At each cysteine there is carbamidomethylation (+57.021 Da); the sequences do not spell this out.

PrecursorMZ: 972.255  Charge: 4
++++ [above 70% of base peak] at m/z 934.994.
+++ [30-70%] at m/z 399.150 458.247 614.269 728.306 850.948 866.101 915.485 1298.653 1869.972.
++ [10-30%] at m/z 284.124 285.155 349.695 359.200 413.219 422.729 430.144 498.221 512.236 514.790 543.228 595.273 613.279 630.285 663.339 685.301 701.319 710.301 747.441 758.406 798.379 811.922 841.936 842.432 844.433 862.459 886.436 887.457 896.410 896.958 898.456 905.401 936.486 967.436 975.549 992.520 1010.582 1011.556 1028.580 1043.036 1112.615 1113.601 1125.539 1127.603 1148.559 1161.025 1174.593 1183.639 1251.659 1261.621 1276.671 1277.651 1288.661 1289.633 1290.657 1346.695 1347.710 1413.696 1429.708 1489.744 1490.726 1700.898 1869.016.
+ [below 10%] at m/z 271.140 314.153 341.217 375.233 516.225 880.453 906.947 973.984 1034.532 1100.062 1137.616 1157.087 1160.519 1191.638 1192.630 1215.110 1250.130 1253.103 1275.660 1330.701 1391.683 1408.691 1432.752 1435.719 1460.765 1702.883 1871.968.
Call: (carb)-KGSITSVQAIYVPADDLTDPAPATTFAHLDATTVLSR - 0.95
Formula: C171H273N45O58; Theoretical neutral mass: 3884.9796 Da; Matched intensity: 53%; Backbone bonds with an ion: 18 of 36; Protein's organism: Homo sapiens; Neutral mass: 3884.991 Da
Fragment ions: y18++ at 934.994, y25++ at 1298.653, b9++ at 458.247, internal PADD at 399.150, y16++ at 850.948, y25+++ at 866.101, b9 at 915.485, y27++ at 1429.708, y20++ at 1043.036, b10 at 1028.580, y16 at 1700.898, y18 at 1869.016, b10++ at 514.790, internal PAD at 284.124, y8 at 862.459, y10 at 1112.615, y7 at 747.441, b10-H2O at 1010.582, y19++ at 992.520, internal PADDL at 512.236, b8++ at 422.729, y16-NH3++ at 842.432, b9-NH3 at 898.456, b11-NH3 at 1174.593, b10-NH3 at 1011.556, y25-H2O++ at 1289.633, y16-H2O++ at 841.936, y11 at 1183.639, y14-NH3++ at 758.406, y22-NH3++ at 1148.559, internal PADDLT at 613.279, y9 at 975.549, b7-H2O++ at 349.695, y24++ at 1250.130, y20-NH3++ at 1034.532, y3 at 375.233, b11 at 1191.638, y12 at 1330.701, y22++ at 1157.087

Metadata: Organism: Homo sapiens. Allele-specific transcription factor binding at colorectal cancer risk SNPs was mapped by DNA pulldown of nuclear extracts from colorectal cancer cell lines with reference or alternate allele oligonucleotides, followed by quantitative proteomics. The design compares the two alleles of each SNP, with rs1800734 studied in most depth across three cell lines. Proteins were digested with trypsin. Tandem mass spectra were obtained by HCD.